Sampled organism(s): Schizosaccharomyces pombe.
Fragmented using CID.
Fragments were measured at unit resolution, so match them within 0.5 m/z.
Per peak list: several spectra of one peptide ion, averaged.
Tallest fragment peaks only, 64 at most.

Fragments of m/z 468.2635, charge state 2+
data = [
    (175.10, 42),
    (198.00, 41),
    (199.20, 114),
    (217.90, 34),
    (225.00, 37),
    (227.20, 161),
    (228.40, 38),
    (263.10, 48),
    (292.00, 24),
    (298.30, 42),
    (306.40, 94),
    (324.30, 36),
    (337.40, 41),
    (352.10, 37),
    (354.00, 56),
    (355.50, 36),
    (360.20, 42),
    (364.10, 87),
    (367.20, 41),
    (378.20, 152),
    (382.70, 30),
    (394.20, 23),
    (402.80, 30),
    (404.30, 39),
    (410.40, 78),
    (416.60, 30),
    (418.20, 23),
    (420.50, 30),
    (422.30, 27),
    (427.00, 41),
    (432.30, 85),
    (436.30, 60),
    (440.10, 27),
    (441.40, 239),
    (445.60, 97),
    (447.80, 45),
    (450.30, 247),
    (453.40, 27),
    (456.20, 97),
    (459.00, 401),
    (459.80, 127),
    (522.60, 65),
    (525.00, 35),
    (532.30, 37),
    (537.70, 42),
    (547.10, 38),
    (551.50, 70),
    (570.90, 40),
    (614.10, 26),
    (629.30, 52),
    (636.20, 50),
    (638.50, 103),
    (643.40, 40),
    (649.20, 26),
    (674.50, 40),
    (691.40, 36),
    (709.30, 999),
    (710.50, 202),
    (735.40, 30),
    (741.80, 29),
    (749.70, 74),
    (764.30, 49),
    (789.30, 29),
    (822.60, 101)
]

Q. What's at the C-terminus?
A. Lysine, written K.

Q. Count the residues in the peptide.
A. Peptide length = 9 residues.

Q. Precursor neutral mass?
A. 934.512 Da, which is the difference m/z − 1.00728 multiplied by 2.

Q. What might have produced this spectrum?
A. LLASFEAGK (confident, 99%)

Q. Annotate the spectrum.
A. y4 at 404.30, y5 at 551.50, y6 at 638.50, y7 at 709.30, y8 at 822.60, b2 at 227.20, b3 at 298.30, b5 at 532.30, y7-18 at 691.40, b6-18 at 643.40, a2 at 199.20, precursor-18^2 at 459.00